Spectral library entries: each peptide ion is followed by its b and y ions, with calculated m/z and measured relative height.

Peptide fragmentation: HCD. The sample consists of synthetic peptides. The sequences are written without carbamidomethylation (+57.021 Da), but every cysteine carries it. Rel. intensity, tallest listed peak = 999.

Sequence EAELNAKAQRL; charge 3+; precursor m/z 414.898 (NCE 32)
132.102,20 "y1+"
201.087,90 "b2+"
288.203,60 "y2+"
308.200,180 "y5++"
343.719,240 "y6++"
400.741,669 "y7++"
416.262,210 "y3+"
457.283,420 "y8++"
487.299,999 "y4+"
521.804,280 "y9++"
557.322,60 "y10++"
615.394,470 "y5+"
686.431,330 "y6+"
800.474,260 "y7+"
913.558,30 "y8+"

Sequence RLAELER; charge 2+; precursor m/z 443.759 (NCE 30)
175.119,999 "y1+"
270.192,20 "b2+"
304.162,20 "y2+"
341.230,50 "b3+"
417.246,260 "y3+"
470.272,450 "b4+"
546.288,50 "y4+"
583.356,340 "b5+"
617.325,310 "y5+"
712.399,659 "b6+"
730.409,480 "y6+"

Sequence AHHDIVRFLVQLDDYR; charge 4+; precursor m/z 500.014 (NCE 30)
175.119,80 "y1+"
209.103,350 "b2+"
284.622,20 "y4++"
287.640,10 "b5++"
326.175,40 "b8+++"
338.182,999 "y2+"
341.164,20 "y5++"
346.162,80 "b3+"
363.870,60 "b9+++"
396.893,30 "b10+++"
415.225,90 "b7++"
453.209,320 "y3+"
461.189,80 "b4+"
475.261,30 "y11+++"
488.759,400 "b8++"
545.301,939 "b9++"
568.236,679 "y4+"
574.273,30 "b5+"
594.835,699 "b10++"
658.865,280 "b11++"
681.320,470 "y5+"
712.388,30 "y11++"
809.379,80 "y6+"
976.511,20 "b8+"
1089.595,40 "b9+"
1188.664,30 "b10+"

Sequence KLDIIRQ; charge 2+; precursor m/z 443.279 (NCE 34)
147.076,40 "y1+"
242.186,70 "b2+"
303.178,60 "y2+"
357.213,50 "b3+"
370.245,30 "b6++"
416.262,130 "y3+"
470.297,20 "b4+"
529.346,370 "y4+"
583.381,10 "b5+"
644.373,999 "y5+"
757.457,749 "y6+"

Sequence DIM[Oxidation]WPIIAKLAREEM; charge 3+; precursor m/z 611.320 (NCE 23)
150.058,30 "y1+"
229.118,280 "b2+"
376.154,150 "b3+"
474.253,20 "y8++"
562.233,10 "b4+"
635.863,200 "y11++"
728.903,440 "y12++"
802.420,999 "y13++"

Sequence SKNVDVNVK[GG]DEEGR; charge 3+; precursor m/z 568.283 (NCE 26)
175.119,20 "y1+"
216.134,250 "b2+"
232.140,130 "y2+"
330.177,60 "b3+"
361.183,110 "y3+"
379.196,70 "b7++"
424.199,290 "y6++"
428.730,20 "b8++"
429.246,120 "b4+"
473.733,370 "y7++"
490.226,170 "y4+"
530.755,250 "y8++"
544.273,240 "b5+"
549.799,120 "b9++"
580.289,260 "y9++"
605.253,999 "y5+"
607.312,60 "b10++"
637.802,210 "y10++"
643.341,190 "b6+"
671.833,20 "b11++"
687.336,210 "y11++"
736.355,60 "b12++"
744.358,529 "y12++"
757.384,330 "b7+"
847.390,569 "y6+"
856.452,210 "b8+"
946.459,120 "y7+"
1060.502,90 "y8+"
1274.597,60 "y10+"

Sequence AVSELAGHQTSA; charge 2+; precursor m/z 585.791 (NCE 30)
171.113,709 "b2+"
177.087,270 "y2+"
258.145,180 "b3+"
383.198,60 "b8++"
387.187,200 "b4+"
392.701,80 "y8++"
406.193,70 "y4+"
500.271,80 "b5+"
500.738,80 "y10++"
543.252,140 "y5+"
571.309,50 "b6+"
600.274,400 "y6+"
671.311,599 "y7+"
784.395,470 "y8+"
913.437,140 "y9+"
994.495,180 "b10+"
1000.469,999 "y10+"

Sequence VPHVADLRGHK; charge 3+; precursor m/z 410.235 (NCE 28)
147.113,90 "y1+"
197.128,70 "b2+"
305.693,999 "y5++"
334.187,100 "b3+"
398.725,60 "y7++"
433.256,20 "b4+"
448.259,180 "y8++"
516.789,380 "y9++"
541.796,20 "b10++"
565.315,230 "y10++"
610.378,50 "y5+"
619.320,180 "b6+"
725.405,30 "y6+"
796.442,130 "y7+"
895.511,70 "y8+"

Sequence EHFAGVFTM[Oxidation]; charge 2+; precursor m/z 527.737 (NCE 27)
166.053,999 "y1+"
267.101,939 "y2+"
414.169,400 "y3+"
445.214,20 "b8++"
485.214,90 "b4+"
513.238,10 "y4+"
542.236,140 "b5+"
570.259,20 "y5+"
641.304,659 "b6+"
788.373,509 "b7+"
889.420,290 "b8+"

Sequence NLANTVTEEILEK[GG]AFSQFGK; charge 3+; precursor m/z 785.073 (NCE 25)
147.113,30 "y1+"
204.134,70 "y2+"
228.134,400 "b2+"
240.134,20 "y4++"
299.171,170 "b3+"
351.203,80 "y3+"
413.214,30 "b4+"
479.261,40 "y4+"
513.772,20 "y8++"
514.262,40 "b5+"
566.293,140 "y5+"
578.293,30 "y9++"
613.330,20 "b6+"
634.835,40 "y10++"
691.377,20 "y11++"
713.362,140 "y6+"
755.899,20 "y12++"
784.399,819 "y7+"
785.410,999 "b13++"
820.420,30 "y13++"
820.928,10 "b14++"
870.944,160 "y14++"
920.478,150 "y15++"
971.002,130 "y16++"
972.463,30 "b9+"
1026.537,140 "y8+"
1028.023,310 "y17++"
1063.542,619 "y18++"
1155.579,110 "y9+"
1268.663,120 "y10+"
1381.747,40 "y11+"
1740.880,30 "y14+"